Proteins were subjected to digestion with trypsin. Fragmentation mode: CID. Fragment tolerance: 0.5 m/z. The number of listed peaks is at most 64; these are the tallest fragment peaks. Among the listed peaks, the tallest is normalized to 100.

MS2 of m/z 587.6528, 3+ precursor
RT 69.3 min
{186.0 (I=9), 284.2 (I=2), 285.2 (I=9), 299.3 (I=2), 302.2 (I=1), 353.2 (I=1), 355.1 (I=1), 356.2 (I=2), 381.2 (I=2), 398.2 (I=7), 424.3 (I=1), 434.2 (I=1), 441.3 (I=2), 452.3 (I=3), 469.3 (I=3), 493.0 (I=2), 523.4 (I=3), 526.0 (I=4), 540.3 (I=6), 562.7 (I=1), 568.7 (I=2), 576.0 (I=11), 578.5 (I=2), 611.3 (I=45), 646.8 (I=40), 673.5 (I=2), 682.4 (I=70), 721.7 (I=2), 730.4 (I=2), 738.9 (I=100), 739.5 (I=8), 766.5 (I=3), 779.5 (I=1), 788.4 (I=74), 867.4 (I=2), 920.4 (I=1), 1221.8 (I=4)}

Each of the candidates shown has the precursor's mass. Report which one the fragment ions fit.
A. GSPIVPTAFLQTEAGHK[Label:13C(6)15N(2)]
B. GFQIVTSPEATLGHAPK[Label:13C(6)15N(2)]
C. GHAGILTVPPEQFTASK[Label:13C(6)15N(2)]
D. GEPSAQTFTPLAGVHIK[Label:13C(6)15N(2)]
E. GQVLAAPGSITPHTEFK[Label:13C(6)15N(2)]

E, namely GQVLAAPGSITPHTEFK[Label:13C(6)15N(2)]. b and y ions with a match: 1 for A, 1 for B, 0 for C, 3 for D and 17 for E.

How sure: confident, 99%
Fragment assignments:
m/z 302.2: y2
m/z 766.5: y6
m/z 867.4: y7
m/z 1221.8: y11
m/z 611.3: y11(2+)
m/z 646.8: y12(2+)
m/z 682.4: y13(2+)
m/z 738.9: y14(2+)
m/z 788.4: y15(2+)
m/z 568.7: y16(3+)
m/z 186.0: b2
m/z 285.2: b3
m/z 398.2: b4
m/z 469.3: b5
m/z 540.3: b6
m/z 452.3: b5-NH3
m/z 523.4: b6-NH3
m/z 441.3: a5